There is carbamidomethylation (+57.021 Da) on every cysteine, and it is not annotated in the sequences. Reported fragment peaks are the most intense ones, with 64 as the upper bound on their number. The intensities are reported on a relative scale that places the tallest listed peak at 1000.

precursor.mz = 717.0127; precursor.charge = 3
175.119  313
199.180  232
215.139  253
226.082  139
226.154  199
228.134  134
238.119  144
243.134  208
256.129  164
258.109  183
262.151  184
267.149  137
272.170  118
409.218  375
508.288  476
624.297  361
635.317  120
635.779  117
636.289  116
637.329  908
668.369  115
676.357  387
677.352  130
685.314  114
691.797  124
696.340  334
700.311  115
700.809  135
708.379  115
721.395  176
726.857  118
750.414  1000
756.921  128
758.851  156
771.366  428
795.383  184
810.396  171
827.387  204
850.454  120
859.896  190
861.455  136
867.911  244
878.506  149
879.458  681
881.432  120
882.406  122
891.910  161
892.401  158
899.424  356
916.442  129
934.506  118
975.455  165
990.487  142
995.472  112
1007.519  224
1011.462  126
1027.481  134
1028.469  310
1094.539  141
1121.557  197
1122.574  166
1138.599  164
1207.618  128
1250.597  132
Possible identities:
* DGPKPEFQENQEIEVFSR | secure
Modifications: none
Chemical formula: C94H141N25O33
Monoisotopic mass: 2148.0124 Da
Mass error: +1.8 ppm
Explained intensity: 54%
Bonds covered: 12 of 17
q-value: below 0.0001
Protein: Agenet-like domain-containing protein (100121281, A0A7M7HC41)
Protein positions: 53-70
Taxon: Nasonia vitripennis
Peak labels: 175.119 y1, 215.139 int EI-CO, 226.154 int PK, 243.134 int EI, 258.109 int QE, 262.151 y2, 409.218 y3, 508.288 y4, 624.297 b6, 637.329 y5, 691.797 b12-NH3 2+, 700.311 b12 2+, 700.809 b12 2+ iso1, 750.414 y6, 771.366 b7, 879.458 y7, 882.406 b8-NH3, 899.424 b8, 990.487 y8-NH3, 1007.519 y8, 1028.469 b9, 1121.557 y9, 1250.597 y10

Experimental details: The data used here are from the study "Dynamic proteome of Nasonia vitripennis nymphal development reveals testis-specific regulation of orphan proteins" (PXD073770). Derived from Nasonia vitripennis. Cleavage enzyme: trypsin. Instrument used: Q Exactive HF.